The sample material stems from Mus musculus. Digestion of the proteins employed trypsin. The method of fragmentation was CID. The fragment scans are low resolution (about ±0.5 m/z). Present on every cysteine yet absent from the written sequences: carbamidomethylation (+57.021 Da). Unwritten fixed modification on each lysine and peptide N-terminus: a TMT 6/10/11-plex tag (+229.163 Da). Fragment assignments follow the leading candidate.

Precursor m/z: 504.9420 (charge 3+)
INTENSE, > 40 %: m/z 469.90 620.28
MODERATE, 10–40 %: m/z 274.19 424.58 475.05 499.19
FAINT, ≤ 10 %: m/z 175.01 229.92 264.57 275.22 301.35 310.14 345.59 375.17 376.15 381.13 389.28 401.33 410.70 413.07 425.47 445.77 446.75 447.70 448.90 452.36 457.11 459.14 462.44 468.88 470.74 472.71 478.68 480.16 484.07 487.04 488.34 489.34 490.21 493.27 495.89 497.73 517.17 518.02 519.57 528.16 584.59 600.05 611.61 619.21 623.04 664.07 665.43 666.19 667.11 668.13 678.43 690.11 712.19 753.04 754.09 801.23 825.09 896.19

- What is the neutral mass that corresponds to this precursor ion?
  A neutral mass of 1511.804 Da follows from (m/z − 1.00728) × 3.

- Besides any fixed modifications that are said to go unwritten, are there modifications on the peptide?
  No.

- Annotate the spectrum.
  274.19: y2 | 401.33: y6^2 | 459.14: a3 | 487.04: b3 | 620.28: b9^2 | 664.07: y5 | 712.19: b5

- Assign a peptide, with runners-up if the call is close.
  * VTGPQHFQDVR [99%]